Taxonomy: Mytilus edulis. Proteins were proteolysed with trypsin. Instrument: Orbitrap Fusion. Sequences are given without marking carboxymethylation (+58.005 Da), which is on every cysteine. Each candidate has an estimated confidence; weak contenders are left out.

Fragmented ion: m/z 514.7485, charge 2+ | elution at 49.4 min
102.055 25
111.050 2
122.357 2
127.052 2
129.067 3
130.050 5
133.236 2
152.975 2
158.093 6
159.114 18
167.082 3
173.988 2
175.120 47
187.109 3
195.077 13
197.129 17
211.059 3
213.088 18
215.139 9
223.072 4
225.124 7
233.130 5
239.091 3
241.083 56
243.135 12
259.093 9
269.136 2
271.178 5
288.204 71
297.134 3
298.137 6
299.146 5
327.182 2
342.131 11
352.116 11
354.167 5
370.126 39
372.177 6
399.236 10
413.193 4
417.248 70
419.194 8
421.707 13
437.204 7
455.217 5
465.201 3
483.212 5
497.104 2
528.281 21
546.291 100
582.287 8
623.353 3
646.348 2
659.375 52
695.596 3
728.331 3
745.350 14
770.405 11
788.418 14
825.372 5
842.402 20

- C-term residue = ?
  Arginine, i.e. R.

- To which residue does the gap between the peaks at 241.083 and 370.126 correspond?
  Gap of 129.043 observed, consistent with residue mass 129.043 for glutamate (E).

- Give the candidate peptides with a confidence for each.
  (-17.03)-QEELEEIR
ID confidence: 99%
Also possible: -

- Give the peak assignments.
  - 546.291: y4
- 288.204: y2
- 417.248: y3
- 241.083: b2
- 659.375: y5
- 175.120: y1
- 370.126: b3
- 102.055: immonium E
- 528.281: y4-18
- 213.088: a2
- 788.418: y6
- 243.135: internal EL
- 352.116: b3-18
- 342.131: a3
- 770.405: y6-18
- 399.236: y3-18
- 215.139: internal EL-28
- 259.093: internal EE
- 225.124: internal EL-18
- 158.093: y1-17
- 372.177: internal EEL
- 354.167: internal EEL-18
- 483.212: b4
- 271.178: y2-17
- 455.217: a4
- 223.072: b2-18
- 465.201: b4-18

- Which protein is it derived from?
  Paramyosin (MEDL_24660, A0A8S3RM96), residues 309 to 316.

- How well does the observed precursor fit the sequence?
  By calculation the m/z is 514.7484, which means an error of +0.2 ppm.

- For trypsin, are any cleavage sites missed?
  No site was missed.

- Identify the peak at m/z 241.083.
  m/z 241.083 is b2: the first 2 residues (QE), charge 1+.